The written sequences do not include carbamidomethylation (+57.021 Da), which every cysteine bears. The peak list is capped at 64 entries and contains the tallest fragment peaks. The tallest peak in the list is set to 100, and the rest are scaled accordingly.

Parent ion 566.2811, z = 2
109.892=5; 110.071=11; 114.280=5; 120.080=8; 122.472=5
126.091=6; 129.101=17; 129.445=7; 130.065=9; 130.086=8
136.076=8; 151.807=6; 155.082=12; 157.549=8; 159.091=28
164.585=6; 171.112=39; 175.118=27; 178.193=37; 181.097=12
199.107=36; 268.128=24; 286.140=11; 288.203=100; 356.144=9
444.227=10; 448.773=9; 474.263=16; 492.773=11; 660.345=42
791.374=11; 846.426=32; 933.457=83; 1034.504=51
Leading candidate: PTSWWADLR
Conf.: very high, 99%
Molecular formula: C53H74N14O14
Calculated mass: 1130.5509 Da
Mass error: -2.9 ppm
Matched intensity: 71%
Backbone bonds with an ion: 7 of 8
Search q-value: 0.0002
Protein match: Protein spinster homolog 1 (SPNS1, Q9H2V7)
Precursor neutral mass: 1130.548 Da
Termini: one end was not made by the enzyme
Fragment matches: 175.118 is y1; 288.203 is y2; 474.263 is y4; 660.345 is y5; 846.426 is y6; 933.457 is y7; 1034.504 is y8; 199.107 is b2; 286.140 is b3; 181.097 is b2-H2O; 268.128 is b3-H2O; 171.112 is a2; 159.091 is imm W

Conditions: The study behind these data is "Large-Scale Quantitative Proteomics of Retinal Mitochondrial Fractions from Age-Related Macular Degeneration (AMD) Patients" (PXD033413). Sample from Homo sapiens. Sample details: material: retinal pigment epithelium, organelle-enriched fraction; clinical group: no AMD (Minnesota Grading System stage 1). The proteins had been digested by trypsin. The mass spectrometer used for acquisition was Orbitrap Fusion Lumos.